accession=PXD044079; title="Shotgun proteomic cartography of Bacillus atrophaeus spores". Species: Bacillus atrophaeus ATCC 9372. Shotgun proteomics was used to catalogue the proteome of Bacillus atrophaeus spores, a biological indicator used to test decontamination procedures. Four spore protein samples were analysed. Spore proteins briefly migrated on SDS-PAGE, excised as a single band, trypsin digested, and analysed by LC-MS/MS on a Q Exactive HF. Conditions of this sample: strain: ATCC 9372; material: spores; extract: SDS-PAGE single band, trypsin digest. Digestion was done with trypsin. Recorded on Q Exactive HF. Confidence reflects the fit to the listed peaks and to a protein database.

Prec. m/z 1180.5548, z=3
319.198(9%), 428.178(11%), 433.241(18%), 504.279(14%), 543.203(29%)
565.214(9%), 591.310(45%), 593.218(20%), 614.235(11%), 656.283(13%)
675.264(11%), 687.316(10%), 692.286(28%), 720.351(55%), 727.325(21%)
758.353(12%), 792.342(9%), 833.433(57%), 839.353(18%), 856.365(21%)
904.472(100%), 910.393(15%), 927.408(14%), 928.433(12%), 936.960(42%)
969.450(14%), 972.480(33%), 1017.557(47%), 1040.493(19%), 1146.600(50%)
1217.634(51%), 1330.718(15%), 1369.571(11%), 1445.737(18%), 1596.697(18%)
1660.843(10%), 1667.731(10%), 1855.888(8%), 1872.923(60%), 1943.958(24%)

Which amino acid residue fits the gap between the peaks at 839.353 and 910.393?
Here the gap is 71.040, a match for alanine (A) with its residue mass of 71.037.

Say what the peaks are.
904.472,y9
1872.923,y18
833.433,y8
720.351,y7
1217.634,y12
1146.600,y11
1017.557,y10
591.310,y6
936.960,y18++
972.480,y19++
543.203,int. PDSQD
692.286,b6
1943.958,y19
593.218,b5
1445.737,y14
1596.697,b14
433.241,y4
839.353,b7
910.393,b8
1330.718,y13
504.279,y5
656.283,int. PDSQDL
1369.571,b12
428.178,int. PDSQ
675.264,b6-NH3
1667.731,b15
1660.843,y16
319.198,y3
1855.888,y18-NH3

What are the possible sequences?
GDEQYVFADC(+57.02)AINIAPDSQDLAEIAIESANTAK (near certain)

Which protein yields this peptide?
Phosphate acetyltransferase (eutD, A0ABM5M2B2), residues 158 to 190.

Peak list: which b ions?
b5, b6, b7, b8, b12, b14 and b15.